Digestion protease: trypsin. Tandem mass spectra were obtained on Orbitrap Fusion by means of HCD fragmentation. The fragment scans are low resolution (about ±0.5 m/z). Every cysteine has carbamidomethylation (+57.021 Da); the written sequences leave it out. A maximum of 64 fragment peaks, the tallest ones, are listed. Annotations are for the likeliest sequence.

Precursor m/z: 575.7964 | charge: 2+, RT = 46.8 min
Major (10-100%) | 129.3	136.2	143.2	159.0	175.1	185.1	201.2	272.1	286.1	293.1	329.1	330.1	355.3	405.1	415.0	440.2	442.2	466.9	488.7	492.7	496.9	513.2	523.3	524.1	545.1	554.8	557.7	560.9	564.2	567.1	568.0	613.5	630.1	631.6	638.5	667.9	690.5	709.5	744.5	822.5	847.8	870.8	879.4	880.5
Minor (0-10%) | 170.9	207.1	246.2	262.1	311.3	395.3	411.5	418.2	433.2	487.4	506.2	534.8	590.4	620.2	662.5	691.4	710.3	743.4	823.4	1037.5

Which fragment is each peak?
523.3 is y4; 709.5 is y6 +AD; 355.3 is y6++; 822.5 is y7 +L; 879.4 is y8 +G; 440.2 is y8++; 496.9 is y9++ +I; 159.0 is b1 +[+43.0058]-D; 272.1 is b2 +I; 329.1 is b3 +G; 442.2 is b4 +L; 513.2 is b5 +A; 567.1 is precursor-H2O++; 136.2 is immonium Y; 524.1 is y4 M+1; 710.3 is y6 M+1; 823.4 is y7 M+1; 880.5 is y8 M+1

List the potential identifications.
1) [+43.0058]-DIGLADYGRK [90%]

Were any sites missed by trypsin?
Yes, 1; the enzyme did not cut after R9.